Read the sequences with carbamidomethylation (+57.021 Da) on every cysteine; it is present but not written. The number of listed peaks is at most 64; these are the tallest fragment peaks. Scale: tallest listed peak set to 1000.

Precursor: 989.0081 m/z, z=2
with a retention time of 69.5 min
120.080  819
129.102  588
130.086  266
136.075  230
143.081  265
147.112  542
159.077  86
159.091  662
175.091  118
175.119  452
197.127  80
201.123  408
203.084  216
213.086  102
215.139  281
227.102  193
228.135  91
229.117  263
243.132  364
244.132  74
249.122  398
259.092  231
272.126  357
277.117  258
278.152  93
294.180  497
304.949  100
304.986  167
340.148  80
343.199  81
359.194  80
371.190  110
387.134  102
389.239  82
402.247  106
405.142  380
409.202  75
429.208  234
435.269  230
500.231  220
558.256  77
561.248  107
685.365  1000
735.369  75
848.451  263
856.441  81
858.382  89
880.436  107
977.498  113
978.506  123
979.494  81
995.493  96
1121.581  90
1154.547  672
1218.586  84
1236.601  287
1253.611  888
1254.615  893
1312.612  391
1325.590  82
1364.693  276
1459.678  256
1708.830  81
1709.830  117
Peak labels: 120.080 -> immonium F | 129.102 -> y(1)-H2O | 147.112 -> y(1) | 272.126 -> b(3) | 1236.601 -> y(10) | 1364.693 -> y(11) | 130.086 -> y(1)-NH3 | 143.081 -> b(2) | 500.231 -> b(5) | 371.190 -> b(4) | 880.436 -> y(7) | 1121.581 -> y(9) | 1218.586 -> y(10)-H2O | 389.239 -> y(3) | 343.199 -> a(4) | 856.441 -> b(8) | 244.132 -> a(3)
Best match: AAEVEIKDLQSEFQLEK
Assignment confidence: very high, 99%
Modified residues: none | Calculated monoisotopic mass: 1976.0102 Da | Precursor error: -4.3 ppm | Bonds covered: 10 of 16 | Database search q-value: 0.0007

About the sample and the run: Organism: Mus musculus. Conditions of this sample: material: male germ cells; time: round spermatids; fraction: fraction 1. The protease used was trypsin. Mass spectrometer: Q Exactive HF. Fragmentation method: HCD.